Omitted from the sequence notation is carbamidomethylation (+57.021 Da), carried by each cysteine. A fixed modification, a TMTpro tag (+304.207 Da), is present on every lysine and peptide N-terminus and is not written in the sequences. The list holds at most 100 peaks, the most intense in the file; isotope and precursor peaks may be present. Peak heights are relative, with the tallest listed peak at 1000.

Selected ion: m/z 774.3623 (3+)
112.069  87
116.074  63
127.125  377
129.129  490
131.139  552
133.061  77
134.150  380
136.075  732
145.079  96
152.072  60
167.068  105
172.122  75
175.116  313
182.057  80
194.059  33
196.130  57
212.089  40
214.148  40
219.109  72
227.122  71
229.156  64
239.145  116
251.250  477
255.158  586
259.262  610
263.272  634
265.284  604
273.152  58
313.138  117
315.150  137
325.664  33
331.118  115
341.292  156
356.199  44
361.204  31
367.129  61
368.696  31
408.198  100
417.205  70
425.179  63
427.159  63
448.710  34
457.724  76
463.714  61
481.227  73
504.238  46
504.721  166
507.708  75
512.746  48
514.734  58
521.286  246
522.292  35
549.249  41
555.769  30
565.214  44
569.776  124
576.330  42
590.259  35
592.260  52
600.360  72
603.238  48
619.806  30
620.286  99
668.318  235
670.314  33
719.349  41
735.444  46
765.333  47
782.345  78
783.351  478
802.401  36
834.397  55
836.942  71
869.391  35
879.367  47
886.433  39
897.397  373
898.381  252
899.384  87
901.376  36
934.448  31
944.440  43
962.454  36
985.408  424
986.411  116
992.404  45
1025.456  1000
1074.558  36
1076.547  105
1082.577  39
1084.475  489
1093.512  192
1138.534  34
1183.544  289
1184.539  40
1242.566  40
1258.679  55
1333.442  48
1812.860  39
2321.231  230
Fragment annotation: y1 +R = 175.116, y4 +QMD = 549.249, y5 +A = 620.286, y7 +DY = 898.381, y8 +S = 985.408, y9 +V = 1084.475, y10 +V = 1183.544, b2 +TD = 521.286, b3 +M(ox) = 668.318, b4 +D = 783.351, b5 +N = 897.397, b6 +Q = 1025.456, b7 +I = 1138.534, b4-H2O = 765.333, b5-H2O = 879.367, Imm-Y = 136.075, reporter ion = 127.125, reporter ion = 129.129, reporter ion = 131.139, reporter ion = 134.150, b2 isotope = 522.292, y7 isotope = 899.384, y8 isotope = 986.411, y10 isotope = 1184.539
Best hit: TDM(ox)DNQIVVSDYAQMDR
ID confidence: 99%
PTMs: oxidation on M3; Matched intensity: 48%; Cleavages seen: 12 of 16; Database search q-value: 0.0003; Organism: Cricetulus griseus; Precursor neutral mass: 2320.065 Da; Residues the ladder does not order: T1-D2, D11-Y12, Q14-D16

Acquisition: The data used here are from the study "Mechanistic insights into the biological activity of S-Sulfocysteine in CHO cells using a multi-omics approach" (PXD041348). Taxonomy: Cricetulus griseus. Recorded for this sample: run type: fraction series; strain: CHO-K1 GS; material: cells; extract: tryptic peptides, high pH reversed-phase fraction; fraction: fraction 1. The protein sample was treated with trypsin for digestion. Instrument | timsTOF Pro.